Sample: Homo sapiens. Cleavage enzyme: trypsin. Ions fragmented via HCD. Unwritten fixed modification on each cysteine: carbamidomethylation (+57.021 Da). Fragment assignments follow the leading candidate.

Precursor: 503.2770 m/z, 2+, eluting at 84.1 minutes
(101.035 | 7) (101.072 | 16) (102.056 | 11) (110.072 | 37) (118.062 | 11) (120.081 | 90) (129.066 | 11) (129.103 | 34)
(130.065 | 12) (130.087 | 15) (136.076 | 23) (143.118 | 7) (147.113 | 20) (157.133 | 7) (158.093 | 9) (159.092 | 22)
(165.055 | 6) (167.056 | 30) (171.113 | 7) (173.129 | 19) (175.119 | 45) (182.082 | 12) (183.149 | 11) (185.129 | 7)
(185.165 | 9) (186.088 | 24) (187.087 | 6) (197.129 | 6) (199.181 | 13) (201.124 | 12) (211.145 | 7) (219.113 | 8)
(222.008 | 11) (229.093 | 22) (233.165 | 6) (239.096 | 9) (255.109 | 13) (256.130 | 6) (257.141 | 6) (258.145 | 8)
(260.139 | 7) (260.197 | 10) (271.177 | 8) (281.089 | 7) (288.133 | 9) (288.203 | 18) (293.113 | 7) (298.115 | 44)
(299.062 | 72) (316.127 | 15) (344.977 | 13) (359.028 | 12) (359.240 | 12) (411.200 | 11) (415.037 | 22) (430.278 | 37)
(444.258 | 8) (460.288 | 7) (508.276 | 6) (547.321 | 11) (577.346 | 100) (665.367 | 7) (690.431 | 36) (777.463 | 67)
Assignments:
- y1, 175.119
- y2, 288.203
- y3, 359.240
- y4, 430.278
- y5, 577.346
- y6, 690.431
- y7, 777.463
- b1, 101.035
- b2, 229.093
- b3, 316.127
- y1-NH3, 158.093
- y2-NH3, 271.177
- y8-H2O++, 444.258
- b3-H2O, 298.115
- b4-H2O, 411.200
- a3, 288.133
- internal AL-CO, 157.133
- internal SL-CO, 173.129
- internal AL, 185.129
- internal SL, 201.124
- internal FA, 219.113
- imm. Q, 101.072
- imm. F, 120.081
Candidate sequences:
1. (carb)-GQSLFAALR | very strong
Modifications: carbamylation on the N-terminus
Formula: C44H72N14O13
Theoretical neutral mass: 1004.5403 Da
Mass error: -0.9 ppm
Share of listed intensity explained: 51%
Bond coverage: 8 of 8
Protein's organism: Homo sapiens
Observed mass: 1004.539 Da